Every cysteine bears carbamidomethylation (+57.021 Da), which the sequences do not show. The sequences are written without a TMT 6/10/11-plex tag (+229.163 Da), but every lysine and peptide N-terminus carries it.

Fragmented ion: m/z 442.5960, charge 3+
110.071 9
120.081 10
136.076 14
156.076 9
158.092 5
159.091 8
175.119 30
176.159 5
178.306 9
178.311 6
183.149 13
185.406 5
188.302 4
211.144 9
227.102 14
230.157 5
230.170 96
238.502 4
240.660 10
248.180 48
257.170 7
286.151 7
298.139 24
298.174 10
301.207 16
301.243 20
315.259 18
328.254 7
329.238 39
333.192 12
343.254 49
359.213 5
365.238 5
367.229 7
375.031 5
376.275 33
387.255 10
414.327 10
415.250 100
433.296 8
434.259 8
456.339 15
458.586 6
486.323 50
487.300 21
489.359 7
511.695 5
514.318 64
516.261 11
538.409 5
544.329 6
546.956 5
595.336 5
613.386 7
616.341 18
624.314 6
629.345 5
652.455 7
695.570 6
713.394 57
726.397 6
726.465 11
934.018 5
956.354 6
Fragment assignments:
m/z 415.25: b_2
m/z 230.17: tag ion
m/z 514.32: b_3
m/z 713.39: y_6
m/z 486.32: a_3
m/z 175.12: y_1
m/z 298.14: int. PEA
m/z 487.30: y_4
m/z 616.34: y_5
m/z 301.21: b_1
m/z 387.26: a_2
m/z 286.15: y_2-NH3
m/z 613.39: b_4
m/z 158.09: y_1-NH3
Proposed peptide: ANVVPEALQR
Match confidence: confident
Could also be: nothing close
Modifications: only the fixed ones
Formula: C55[13C]4H101N16[15N]O17
Monoisotopic mass: 1324.7666 Da
Precursor error: -0.3 ppm
Intensity explained: 48%
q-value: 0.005
Measured neutral mass: 1324.766 Da
Residues the ladder does not order: A7-Q9

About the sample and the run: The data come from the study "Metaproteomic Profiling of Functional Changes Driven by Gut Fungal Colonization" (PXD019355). The specimen is from Mus musculus. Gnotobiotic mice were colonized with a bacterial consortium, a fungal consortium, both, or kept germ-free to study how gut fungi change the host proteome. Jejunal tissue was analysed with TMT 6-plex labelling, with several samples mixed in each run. Conditions of this sample: material: jejunal tissue. Protease: trypsin. Tandem mass spectra were obtained on Orbitrap Fusion Lumos by means of HCD fragmentation.